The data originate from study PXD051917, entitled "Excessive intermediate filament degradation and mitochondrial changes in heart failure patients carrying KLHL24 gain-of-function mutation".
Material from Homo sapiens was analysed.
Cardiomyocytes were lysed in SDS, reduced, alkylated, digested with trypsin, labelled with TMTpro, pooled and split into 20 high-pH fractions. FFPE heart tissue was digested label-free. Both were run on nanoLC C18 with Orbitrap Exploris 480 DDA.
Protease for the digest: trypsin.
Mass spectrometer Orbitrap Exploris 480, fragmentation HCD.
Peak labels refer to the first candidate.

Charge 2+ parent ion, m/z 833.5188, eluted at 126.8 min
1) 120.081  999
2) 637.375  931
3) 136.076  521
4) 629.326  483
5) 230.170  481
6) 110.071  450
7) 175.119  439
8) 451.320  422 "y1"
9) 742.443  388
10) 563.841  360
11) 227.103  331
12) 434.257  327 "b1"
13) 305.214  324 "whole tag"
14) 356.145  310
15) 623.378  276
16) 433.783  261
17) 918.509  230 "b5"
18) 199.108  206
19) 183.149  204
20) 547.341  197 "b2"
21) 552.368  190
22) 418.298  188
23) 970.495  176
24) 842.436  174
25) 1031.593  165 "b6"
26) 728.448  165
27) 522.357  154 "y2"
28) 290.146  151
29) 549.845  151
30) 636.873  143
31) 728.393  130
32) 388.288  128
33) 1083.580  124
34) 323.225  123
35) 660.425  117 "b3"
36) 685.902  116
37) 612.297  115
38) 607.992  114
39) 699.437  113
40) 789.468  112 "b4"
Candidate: [TMTpro]-ELIEELIAK[TMTpro]
Match probability: 0.99
Close rivals: none found
Formula: C64[13C]14H134N12[15N]4O22; Mass error: +1.2 ppm; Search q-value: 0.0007; Source protein: Nucleolar protein 14 (NOP14, P78316)
Apparently also in the isolation window: [TMTpro]-EK[TMTpro]PYFPIPEEYTFIQNVPLEDR/4 at m/z 833.95, with 175.119 y1, 290.146 y2, 629.326 y5, 728.393 y6, 842.436 y7, 970.495 y8, 1083.580 y9